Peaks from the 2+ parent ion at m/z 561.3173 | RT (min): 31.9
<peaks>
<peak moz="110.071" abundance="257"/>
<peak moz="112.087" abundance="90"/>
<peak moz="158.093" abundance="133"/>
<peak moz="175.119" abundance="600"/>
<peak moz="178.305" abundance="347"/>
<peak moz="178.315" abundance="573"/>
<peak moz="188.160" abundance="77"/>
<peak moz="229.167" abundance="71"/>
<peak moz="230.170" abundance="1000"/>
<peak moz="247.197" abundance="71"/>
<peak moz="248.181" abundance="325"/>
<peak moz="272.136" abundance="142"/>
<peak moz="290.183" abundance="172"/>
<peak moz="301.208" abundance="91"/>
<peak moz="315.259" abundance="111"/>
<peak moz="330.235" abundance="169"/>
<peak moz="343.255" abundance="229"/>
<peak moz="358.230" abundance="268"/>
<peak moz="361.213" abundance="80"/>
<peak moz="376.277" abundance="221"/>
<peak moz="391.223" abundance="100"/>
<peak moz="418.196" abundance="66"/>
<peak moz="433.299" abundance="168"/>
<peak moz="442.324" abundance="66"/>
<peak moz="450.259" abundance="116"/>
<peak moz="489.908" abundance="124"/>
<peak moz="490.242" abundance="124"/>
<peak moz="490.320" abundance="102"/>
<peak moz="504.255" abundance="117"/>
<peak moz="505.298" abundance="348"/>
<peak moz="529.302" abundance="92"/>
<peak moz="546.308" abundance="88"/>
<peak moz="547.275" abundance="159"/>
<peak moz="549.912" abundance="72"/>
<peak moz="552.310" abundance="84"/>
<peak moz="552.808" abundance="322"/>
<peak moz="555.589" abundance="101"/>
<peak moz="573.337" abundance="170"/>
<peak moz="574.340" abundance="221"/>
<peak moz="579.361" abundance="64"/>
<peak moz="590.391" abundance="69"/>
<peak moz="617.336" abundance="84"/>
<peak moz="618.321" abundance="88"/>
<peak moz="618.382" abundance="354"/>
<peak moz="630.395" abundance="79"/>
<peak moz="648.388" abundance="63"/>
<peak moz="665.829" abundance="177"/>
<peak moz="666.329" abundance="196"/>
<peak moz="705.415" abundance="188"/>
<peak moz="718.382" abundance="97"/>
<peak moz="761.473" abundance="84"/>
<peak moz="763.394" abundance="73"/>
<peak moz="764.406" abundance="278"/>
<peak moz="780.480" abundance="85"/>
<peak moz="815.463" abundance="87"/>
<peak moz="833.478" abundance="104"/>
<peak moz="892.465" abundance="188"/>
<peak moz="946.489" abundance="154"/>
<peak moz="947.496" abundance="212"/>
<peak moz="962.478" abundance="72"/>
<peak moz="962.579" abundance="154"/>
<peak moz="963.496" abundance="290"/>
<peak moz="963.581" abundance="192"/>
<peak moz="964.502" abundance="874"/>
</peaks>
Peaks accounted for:
- 175.119: y1
- 504.255: y4
- 617.336: y5
- 764.406: y6
- 358.230: b1
- 505.298: b2
- 618.382: b3
- 705.415: b4
- 833.478: b5
- 158.093: y1-17
- 272.136: y2-17
- 815.463: b5-18
- 330.235: a1
- 590.391: a3
- 552.310: precursor-18^2
- 552.808: precursor-17^2
- 112.087: immonium R-17
- 230.170: tag ion
Sequence: [+229.1629]-QFLSQNR 98%
Modifications: a TMT 6/10/11-plex tag on the N-terminus | Chemical formula: C46[13C]4H81N14[15N]O14 | Matched intensity: 37% | Cleavages seen: 6 of 6 | Stretches of unproven order: none

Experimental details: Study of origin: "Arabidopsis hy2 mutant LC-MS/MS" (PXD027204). Organism of origin: Arabidopsis thaliana. Conditions of this sample: strain: Col-4; material: seedlings; genotype: wild type; medium: half-strength Murashige and Skoog, 1% sucrose, agar; fraction: 5. The proteins were cleaved with trypsin. Instrument: Orbitrap Fusion Lumos; fragmentation: HCD.